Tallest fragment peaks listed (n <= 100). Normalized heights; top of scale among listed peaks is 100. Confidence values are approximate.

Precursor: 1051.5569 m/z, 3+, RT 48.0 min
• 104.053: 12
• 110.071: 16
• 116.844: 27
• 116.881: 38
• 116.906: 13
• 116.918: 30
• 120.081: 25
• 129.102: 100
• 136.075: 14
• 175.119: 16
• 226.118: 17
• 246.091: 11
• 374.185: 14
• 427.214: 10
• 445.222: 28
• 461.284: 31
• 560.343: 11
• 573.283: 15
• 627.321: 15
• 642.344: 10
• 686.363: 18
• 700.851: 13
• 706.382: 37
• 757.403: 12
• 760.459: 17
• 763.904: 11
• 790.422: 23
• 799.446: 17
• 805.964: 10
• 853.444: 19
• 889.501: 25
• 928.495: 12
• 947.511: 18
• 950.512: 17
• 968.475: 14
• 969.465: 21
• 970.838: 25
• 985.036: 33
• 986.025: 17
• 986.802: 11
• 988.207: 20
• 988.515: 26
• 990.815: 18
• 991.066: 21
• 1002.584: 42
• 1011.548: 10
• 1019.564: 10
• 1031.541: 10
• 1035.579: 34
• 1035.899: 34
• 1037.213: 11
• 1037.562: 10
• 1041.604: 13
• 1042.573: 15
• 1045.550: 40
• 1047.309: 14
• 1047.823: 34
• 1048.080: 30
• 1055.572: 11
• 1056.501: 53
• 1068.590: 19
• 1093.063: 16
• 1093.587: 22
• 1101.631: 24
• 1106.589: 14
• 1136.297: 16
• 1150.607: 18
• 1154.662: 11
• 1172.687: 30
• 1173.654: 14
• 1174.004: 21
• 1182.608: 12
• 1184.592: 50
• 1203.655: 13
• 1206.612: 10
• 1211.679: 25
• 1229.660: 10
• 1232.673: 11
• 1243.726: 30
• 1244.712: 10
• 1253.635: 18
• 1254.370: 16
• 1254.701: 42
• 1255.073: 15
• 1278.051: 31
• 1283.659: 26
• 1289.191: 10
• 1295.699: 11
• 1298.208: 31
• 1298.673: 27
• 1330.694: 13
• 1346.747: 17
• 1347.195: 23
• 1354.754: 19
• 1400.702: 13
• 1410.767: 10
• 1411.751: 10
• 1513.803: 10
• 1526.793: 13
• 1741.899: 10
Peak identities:
  120.081 immonium F
  136.075 immonium Y
  175.119 y1
  461.284 y4
  627.321 b11^2
  642.344 y11^2
  700.851 b12^2
  706.382 y12^2
  757.403 b13^2
  763.904 y13^2
  853.444 b7
  950.512 y16^2
  968.475 b8
  969.465 y8
  985.036 b17^2
  986.025 y17^2
  1042.573 y18^2
  1045.550 prec-H2O^3
  1056.501 y9
  1150.607 y20^2
  1182.608 b10
  1184.592 y10
  1253.635 b11
  1283.659 y11
  1289.191 b22^2
  1400.702 b12
  1411.751 y12
  1513.803 b13
  1526.793 y13
  1741.899 b15
Best candidate: LEERPIDDTIAFLIDKVKSTYEDKASR
How sure: 0.99
PTMs: none
Chemical formula: C139H226N36O47
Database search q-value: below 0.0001
Protein: Protein translocase subunit SecA (secA, B2UPV6)
Protein positions: 869-895
Order not shown by the fragments: L1-D7, T20-E22, K24-S26

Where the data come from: The sample originates from Akkermansia muciniphila ATCC BAA-835. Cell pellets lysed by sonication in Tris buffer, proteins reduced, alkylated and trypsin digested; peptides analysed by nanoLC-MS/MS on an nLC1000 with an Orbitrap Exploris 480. Recorded for this sample: strain: MucT (ATCC BAA-835); material: cells; medium: basal medium; treatment: vehicle control; time: 21 h. The peptides result from digestion with trypsin. The peptide ions were fragmented by HCD; the mass spectrometer was Orbitrap Exploris 480.